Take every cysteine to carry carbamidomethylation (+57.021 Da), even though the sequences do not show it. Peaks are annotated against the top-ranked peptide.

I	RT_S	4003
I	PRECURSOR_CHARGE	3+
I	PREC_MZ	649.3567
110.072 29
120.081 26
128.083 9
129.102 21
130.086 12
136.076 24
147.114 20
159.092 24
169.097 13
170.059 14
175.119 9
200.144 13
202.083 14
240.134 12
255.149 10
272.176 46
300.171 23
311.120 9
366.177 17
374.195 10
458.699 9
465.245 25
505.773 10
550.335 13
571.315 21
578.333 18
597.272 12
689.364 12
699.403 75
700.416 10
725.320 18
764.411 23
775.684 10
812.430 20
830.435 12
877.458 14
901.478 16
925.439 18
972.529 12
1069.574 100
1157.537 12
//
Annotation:
1069.574 y11
699.403 y7
272.176 a2
110.072 imm H
465.245 VIDH internal
159.092 imm W
300.171 b2
764.411 b6
129.102 y1-H2O
812.430 y8-H2O
147.114 y1
366.177 IDH internal
901.478 y9
169.097 PA internal
240.134 PAA internal
972.529 y10
830.435 y8
130.086 y1-NH3
Peptide: WLVIDHIPAAMPTVTGPK
Match confidence: 90%
Not ruled out: -
Mods: none; Precursor error: -0.7 ppm; Taxon: Mus musculus; Neutral mass: 1945.048 Da

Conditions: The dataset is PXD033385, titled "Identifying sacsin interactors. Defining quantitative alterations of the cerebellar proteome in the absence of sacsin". Organisms in this study: Homo sapiens and Mus musculus. The protease here was trypsin. Fragmentation method: HCD.